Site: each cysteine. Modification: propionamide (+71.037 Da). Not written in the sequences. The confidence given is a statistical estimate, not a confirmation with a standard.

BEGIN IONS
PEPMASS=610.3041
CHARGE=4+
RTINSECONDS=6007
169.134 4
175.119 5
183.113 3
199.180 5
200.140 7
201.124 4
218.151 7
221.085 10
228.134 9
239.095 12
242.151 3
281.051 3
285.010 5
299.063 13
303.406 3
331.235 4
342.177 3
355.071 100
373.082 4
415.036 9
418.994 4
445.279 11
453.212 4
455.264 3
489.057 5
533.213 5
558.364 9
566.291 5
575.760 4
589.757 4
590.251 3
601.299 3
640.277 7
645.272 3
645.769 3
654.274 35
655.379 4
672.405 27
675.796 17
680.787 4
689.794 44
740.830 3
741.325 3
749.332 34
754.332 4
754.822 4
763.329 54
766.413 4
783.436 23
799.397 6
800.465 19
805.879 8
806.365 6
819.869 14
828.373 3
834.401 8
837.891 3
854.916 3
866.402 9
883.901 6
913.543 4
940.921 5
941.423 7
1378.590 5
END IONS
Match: GAIDDLQQGELEAFIQNLNLAK, carrying a calcium ion in place of two protons (+37.947 Da) at an undetermined site
Posterior probability: 40%
Could also be: none
Observed mass: 2437.187 Da
Explained peaks: y6+ 672.405 | y7-NH3+ 783.436 | y7+ 800.465 | y4+ 445.279 | y5+ 558.364 | y2-H2O+ 200.140 | y2+ 218.151 | y14++ 799.397 | b13+ 1378.590 | y3+ 331.235 | y6-NH3+ 655.379 | y2-NH3+ 201.124 | y8+ 913.543 | y15-NH3++ 854.916 | b3+ 242.151

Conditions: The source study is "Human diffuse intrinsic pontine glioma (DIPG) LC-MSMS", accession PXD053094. Taxon: Homo sapiens. Recorded for this sample: material: anti-Flag immunoprecipitate from whole-cell lysate; extract: Flag affinity pull-down, SDS-PAGE gel bands. The protease used was trypsin. These are HCD spectra acquired on Q Exactive HF.